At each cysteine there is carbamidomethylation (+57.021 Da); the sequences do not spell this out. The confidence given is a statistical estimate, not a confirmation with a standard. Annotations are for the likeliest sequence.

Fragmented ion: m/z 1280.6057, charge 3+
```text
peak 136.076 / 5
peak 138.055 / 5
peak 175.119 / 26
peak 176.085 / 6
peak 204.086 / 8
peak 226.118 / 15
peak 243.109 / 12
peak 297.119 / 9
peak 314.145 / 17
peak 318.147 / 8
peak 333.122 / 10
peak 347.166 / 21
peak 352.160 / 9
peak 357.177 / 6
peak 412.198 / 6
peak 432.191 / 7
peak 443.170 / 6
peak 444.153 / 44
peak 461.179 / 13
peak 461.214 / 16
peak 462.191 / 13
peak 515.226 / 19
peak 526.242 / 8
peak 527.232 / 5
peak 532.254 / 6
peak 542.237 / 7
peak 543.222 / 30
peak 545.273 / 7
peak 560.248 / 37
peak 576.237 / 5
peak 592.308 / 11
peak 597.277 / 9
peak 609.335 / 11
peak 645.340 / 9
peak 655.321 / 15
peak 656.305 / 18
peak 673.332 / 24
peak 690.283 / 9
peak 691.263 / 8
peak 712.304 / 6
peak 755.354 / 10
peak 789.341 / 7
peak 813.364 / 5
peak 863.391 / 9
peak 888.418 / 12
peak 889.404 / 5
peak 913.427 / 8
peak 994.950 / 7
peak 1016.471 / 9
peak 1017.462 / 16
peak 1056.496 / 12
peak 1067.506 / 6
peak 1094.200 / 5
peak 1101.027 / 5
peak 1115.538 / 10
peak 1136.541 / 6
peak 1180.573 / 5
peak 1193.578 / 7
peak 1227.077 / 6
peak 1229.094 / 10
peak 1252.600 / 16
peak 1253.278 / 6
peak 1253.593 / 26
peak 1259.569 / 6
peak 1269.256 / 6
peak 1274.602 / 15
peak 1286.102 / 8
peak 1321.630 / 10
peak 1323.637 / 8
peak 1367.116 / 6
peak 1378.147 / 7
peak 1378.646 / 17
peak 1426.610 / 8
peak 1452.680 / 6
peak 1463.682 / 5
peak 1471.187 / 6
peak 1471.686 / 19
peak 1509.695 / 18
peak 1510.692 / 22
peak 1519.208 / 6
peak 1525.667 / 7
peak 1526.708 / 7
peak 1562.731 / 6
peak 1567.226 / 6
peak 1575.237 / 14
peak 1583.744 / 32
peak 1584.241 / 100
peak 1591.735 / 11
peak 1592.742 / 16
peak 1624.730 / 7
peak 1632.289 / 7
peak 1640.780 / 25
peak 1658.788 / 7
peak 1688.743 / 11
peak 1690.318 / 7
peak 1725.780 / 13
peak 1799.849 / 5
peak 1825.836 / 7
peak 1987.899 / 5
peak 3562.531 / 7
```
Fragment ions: none
Potential peptides: unknown

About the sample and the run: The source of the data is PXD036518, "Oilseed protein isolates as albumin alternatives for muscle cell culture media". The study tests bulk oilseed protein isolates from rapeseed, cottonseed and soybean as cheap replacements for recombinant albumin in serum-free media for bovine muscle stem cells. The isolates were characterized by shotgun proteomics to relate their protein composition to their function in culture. Recorded for this sample: organism: Brassica napus; material: rapeseed protein isolate; extract: alkaline extraction, acid precipitation, soluble at pH 7.2, ultrafiltration 3 kDa. For digestion, trypsin was used. For these measurements the instrument was Orbitrap Exploris 480 and fragmentation was done by HCD.